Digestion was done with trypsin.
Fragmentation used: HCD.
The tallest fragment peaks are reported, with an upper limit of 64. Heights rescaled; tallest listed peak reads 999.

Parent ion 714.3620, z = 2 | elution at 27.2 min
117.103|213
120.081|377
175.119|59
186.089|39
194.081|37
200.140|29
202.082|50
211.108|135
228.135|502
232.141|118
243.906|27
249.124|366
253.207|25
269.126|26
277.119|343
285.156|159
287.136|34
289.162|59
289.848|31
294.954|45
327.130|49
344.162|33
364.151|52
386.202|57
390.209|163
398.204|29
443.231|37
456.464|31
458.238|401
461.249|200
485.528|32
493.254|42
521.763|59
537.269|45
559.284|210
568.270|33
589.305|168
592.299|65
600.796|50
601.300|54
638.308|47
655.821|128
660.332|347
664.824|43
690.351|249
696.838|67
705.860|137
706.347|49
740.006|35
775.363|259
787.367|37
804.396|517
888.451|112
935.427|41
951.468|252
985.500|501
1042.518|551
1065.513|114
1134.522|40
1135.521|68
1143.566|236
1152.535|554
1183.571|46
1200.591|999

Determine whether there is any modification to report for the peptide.
No, none.

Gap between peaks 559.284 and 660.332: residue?
For a gap of 101.048, the match is threonine (T), with residue mass 101.048.

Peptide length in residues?
14 residues.

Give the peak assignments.
175.119: y1, 232.141: y2, 458.238: y4, 559.284: y5, 660.332: y6, 775.363: y7, 888.451: y8, 985.500: y9, 493.254: y9²⁺, 1042.518: y10, 521.763: y10²⁺, 1143.566: y11, 1200.591: y12, 600.796: y12²⁺, 664.824: y13²⁺, 228.135: b2, 285.156: b3, 386.202: b4, 443.231: b5, 344.162: y3-NH3, 1183.571: y12-NH3, 655.821: y13-H2O²⁺, 211.108: b2-NH3, 200.140: a2, 186.089: int QG, 269.126: int QGT-H2O, 287.136: int QGT, 601.300: y12²⁺ iso1

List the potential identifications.
VQGTGPLDTTPEGR
Confidence: 0.99

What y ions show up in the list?
y1, y2, y4, y5, y6, y7, y8, y9, y10, y11, y12 and y13.

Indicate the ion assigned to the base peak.
The peak at m/z 1200.591 is assigned to y12, which represents the last 12 residues (GTGPLDTTPEGR), charge 1+.

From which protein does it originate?
Cellular communication network factor 6 (CCN6, O95389), residues 21 to 34.

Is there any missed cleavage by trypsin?
No missed cleavages.